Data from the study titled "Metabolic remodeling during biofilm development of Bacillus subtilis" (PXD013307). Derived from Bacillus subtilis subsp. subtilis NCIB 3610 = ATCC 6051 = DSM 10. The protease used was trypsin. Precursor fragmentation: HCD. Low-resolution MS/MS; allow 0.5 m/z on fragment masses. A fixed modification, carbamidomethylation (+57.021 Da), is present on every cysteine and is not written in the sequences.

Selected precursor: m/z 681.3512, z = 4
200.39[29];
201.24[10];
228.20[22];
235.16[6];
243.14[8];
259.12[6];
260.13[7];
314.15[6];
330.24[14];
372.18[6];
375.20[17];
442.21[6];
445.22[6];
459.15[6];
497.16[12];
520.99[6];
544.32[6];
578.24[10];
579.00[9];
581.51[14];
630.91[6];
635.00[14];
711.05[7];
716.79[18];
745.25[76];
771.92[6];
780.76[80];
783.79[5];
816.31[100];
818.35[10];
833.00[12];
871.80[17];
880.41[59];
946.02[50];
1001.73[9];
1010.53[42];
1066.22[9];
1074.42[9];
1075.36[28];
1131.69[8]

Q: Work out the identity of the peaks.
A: 442.21 = y4 | 578.24 = y10^2+ | 635.00 = y11^2+ | 745.25 = y13^2+ | 780.76 = y14^2+ | 520.99 = y14^3+ | 816.31 = y15^2+ | 544.32 = y15^3+ | 880.41 = y16^2+ | 630.91 = y17^3+ | 228.20 = b2 | 375.20 = b3 | 445.22 = b4-NH3 | 1075.36 = b9-NH3 | 497.16 = y13^3+ or y9^2+ | 716.79 = y12^2+ or y19^3+ | 1074.42 = b9-H2O or y19^2+

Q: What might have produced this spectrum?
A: NLFSLEEMQAAGYIYHSIGRPAVR
Conf.: very high, 99%

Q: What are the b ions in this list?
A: b2 and b3.